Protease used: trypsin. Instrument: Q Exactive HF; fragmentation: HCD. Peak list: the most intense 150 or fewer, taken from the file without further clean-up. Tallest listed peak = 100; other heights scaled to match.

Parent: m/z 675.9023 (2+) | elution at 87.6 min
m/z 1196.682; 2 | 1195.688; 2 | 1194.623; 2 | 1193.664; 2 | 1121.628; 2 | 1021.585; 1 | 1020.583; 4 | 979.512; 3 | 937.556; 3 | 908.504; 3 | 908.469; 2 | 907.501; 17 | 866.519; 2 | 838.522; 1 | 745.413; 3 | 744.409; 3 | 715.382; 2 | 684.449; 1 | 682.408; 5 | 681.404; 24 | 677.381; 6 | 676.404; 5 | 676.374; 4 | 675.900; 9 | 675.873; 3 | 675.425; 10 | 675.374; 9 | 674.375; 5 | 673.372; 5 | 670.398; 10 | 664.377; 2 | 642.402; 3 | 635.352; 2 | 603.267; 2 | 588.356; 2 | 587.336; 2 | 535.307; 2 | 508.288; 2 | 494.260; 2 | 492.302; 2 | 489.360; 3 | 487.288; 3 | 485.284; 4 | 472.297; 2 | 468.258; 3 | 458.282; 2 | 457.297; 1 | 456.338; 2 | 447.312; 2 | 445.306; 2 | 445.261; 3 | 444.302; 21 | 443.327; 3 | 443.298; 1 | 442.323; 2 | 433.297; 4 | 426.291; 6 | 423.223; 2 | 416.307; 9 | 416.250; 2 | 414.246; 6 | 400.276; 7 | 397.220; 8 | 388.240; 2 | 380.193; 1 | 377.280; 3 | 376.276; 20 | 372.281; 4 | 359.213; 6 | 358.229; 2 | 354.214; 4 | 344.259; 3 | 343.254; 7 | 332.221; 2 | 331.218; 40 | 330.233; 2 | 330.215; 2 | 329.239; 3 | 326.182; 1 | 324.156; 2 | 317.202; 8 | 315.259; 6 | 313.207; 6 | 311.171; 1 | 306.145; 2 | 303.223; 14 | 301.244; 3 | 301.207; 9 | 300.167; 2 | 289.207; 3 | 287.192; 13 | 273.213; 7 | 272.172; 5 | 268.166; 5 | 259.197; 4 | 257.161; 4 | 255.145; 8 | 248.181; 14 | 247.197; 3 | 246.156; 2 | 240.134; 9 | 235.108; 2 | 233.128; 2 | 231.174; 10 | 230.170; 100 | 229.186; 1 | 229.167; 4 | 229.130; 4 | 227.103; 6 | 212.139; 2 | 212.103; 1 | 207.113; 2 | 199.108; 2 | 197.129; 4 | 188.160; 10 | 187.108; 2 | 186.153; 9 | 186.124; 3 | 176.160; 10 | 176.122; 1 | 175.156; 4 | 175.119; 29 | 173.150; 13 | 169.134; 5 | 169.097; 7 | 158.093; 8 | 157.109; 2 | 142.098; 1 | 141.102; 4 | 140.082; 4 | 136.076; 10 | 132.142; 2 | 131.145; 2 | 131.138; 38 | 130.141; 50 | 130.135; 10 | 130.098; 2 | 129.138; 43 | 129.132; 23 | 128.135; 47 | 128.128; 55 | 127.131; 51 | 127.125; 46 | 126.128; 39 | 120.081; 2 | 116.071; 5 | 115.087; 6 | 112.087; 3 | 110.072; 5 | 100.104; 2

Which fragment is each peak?
175.12 [y1], 246.16 [y2], 414.25 [y4], 485.28 [y5], 681.40 [y7], 907.50 [y9], 1020.58 [y10], 331.22 [b1], 444.30 [b2], 670.40 [b4], 866.52 [b6], 937.56 [b7], 157.11 [y1-H2O], 158.09 [y1-NH3], 229.13 [y2-NH3], 300.17 [y3-NH3], 397.22 [y4-NH3], 468.26 [y5-NH3], 664.38 [y7-NH3], 426.29 [b2-H2O], 303.22 [a1], 416.31 [a2], 642.40 [a4], 838.52 [a6], 675.90 [p^2], 240.13 [APA internal], 268.17 [PVA internal], 306.15 [PEP-H2O internal], 311.17 [APAA internal], 324.16 [PEP internal], 423.22 [PEPV internal], 494.26 [PEPVA internal], 112.09 [imm R-NH3], 230.17 [whole tag], 126.13 [tag reporter], 127.13 [tag reporter], 127.13 [tag reporter], 128.13 [tag reporter], 128.14 [tag reporter], 129.13 [tag reporter], 129.14 [tag reporter], 130.14 [tag reporter], 130.14 [tag reporter], 131.14 [tag reporter], 131.15 [tag reporter], 132.14 [tag reporter M+1], 176.12 [y1 M+1], 231.17 [whole tag M+1], 332.22 [b1 M+1], 445.31 [b2 M+1], 676.40 [p^2 M+1], 682.41 [y7 M+1], 908.50 [y9 M+1], 1021.59 [y10 M+1]

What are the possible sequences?
(+229.16)-TLPEPVAPAAR 99%

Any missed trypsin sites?
No.

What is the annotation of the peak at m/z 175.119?
The m/z 175.119 peak is y1, meaning the last residue (R), charge 1+.